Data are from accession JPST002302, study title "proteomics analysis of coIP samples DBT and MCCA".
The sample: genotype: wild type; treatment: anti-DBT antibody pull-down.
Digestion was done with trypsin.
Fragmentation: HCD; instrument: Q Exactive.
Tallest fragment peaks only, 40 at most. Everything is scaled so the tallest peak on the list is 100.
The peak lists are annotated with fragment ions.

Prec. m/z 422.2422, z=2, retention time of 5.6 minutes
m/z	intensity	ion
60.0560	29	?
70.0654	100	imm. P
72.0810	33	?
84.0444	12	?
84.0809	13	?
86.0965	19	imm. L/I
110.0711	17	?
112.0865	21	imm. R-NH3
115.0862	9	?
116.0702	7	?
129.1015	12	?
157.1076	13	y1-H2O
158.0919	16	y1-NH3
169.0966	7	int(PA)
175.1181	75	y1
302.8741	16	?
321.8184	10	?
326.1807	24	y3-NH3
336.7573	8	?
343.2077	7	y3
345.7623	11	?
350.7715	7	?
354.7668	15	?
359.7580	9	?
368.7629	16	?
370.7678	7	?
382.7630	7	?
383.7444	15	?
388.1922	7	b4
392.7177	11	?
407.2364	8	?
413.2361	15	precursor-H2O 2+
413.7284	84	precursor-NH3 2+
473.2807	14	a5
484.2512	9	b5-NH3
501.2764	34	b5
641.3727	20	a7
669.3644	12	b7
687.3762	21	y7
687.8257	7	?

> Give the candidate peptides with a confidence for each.
RGSSLPAR
How sure: highly likely, 95%

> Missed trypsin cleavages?
Yes, 1; the enzyme did not cut after R1.

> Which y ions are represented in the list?
y1, y3 and y7.